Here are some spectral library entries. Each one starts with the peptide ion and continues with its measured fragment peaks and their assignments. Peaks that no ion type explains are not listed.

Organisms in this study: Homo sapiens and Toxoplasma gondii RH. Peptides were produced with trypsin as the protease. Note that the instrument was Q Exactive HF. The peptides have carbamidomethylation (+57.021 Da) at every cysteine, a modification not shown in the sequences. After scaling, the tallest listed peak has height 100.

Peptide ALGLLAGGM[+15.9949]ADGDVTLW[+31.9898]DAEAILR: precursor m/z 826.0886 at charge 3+
157.134 [1] "a2" | 175.120 [3] "y1" | 197.129 [1] "internal-TL-H2O" |
215.140 [1] "internal-TL" | 242.150 [4] "b3" | 271.175 [2] "y2-NH3" |
284.197 [2] "internal-LGL" | 288.203 [2] "y2" | 327.242 [2] "a4" |
333.124 [1] "internal-AGGM[+15.9949]" | 355.234 [5] "b4" | 387.150 [2] "internal-DGDV" |
401.288 [5] "y3" | 472.327 [8] "y4" | 539.353 [4] "b6" |
601.370 [10] "y5" | 672.407 [23] "y6" | 787.439 [38] "y7" |
988.477 [38] "y8-NH3" | 1005.500 [89] "y8" | 1118.582 [61] "y9" |
1158.552 [19] "b13" | 1219.627 [100] "y10"
Chance of being right: 0.90